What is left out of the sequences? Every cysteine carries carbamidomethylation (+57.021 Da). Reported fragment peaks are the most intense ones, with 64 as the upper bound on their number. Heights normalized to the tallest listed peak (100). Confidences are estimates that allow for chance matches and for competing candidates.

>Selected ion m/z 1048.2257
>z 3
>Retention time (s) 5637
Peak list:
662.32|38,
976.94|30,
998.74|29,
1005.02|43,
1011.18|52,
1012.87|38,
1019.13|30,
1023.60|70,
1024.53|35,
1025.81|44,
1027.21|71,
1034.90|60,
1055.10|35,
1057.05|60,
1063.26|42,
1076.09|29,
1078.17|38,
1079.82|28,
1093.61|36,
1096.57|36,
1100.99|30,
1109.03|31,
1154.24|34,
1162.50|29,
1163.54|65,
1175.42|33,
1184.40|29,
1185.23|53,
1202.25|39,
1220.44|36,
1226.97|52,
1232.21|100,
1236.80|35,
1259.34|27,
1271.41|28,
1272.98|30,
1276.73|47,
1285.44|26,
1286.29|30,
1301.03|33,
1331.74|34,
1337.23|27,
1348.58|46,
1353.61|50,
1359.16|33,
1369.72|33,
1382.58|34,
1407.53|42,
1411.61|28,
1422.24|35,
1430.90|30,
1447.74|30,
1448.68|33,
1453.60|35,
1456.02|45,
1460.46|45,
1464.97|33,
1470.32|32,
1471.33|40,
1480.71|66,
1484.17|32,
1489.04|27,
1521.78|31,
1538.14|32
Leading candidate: no peptide assigned
Neutral mass: 3141.655 Da

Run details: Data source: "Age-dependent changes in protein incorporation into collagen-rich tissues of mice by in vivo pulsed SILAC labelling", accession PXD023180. The material is from Mus musculus. Experimental condition: treatment: pulsed SILAC heavy lysine diet. Enzymatic digestion was performed using trypsin. Ion dissociation was performed by CID. Low-resolution MS/MS; allow 0.5 m/z on fragment masses.